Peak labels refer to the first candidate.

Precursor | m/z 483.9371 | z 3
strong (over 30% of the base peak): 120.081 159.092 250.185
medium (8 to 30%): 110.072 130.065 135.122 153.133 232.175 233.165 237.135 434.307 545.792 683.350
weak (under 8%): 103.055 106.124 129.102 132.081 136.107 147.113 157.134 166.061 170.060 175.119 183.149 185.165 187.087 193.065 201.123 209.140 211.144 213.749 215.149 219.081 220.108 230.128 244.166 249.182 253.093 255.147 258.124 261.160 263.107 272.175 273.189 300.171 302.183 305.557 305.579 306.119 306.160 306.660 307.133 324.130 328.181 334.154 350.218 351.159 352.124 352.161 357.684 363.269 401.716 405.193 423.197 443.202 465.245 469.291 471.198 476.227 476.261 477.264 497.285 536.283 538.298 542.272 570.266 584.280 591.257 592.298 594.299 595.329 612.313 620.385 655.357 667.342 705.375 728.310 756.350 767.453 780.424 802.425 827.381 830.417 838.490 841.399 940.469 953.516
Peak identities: 153.133 [y1 +K[+6.0201]]; 250.185 [y2 +P]; 363.269 [y3 +L]; 434.307 [y4 +A]; 620.385 [y5 +W]; 767.453 [y6 +F]; 838.490 [y7 +A]; 953.516 [y8 +D]; 477.264 [y8^2+]; 545.792 [y9^2+ +H]; 595.329 [y10^2+ +V]; 261.160 [b2 +FL]; 497.285 [b4 +VH]; 612.313 [b5 +D]; 306.660 [b5^2+]; 683.350 [b6 +A]; 830.417 [b7 +F]; 135.122 [y1-18]; 136.107 [y1-17]; 232.175 [y2-18]; 302.183 [y5-17^2+]; 594.299 [b5-18]; 233.165 [a2]; 469.291 [a4]; 655.357 [a6]; 802.425 [a7]; 183.149 [internal LP-28]; 209.140 [internal VH-28]; 211.144 [internal LP]; 230.128 [internal WA-28]; 237.135 [internal VH]; 253.093 [internal HD]; 258.124 [internal WA]; 306.160 [internal FW-28]; 324.130 [internal HDA]; 334.154 [internal FW]; 350.218 [internal LVH]; 352.161 [internal VHD]; 405.193 [internal AFW]; 423.197 [internal VHDA]; 465.245 [internal LVHD]; 471.198 [internal HDAF]; 476.227 [internal AFWA]; 110.072 [immonium H]; 120.081 [immonium F]; 159.092 [immonium W]
Assignment: FLVHDAFWALPK[+6.0201]
Estimated probability: 99%
Could also be: none
Modified residues: a heavy SILAC label on K12; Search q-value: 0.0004; Protein match: Basement membrane-specific heparan sulfate proteoglycan core protein (Hspg2, Q05793); Taxon: Mus musculus; Precursor neutral mass: 1448.789 Da

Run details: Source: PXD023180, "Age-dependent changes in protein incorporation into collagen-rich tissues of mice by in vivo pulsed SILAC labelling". Sample source (organism): Mus musculus. Recorded for this sample: treatment: pulsed SILAC heavy lysine diet. Digested with trypsin. Note that fragmentation was by HCD.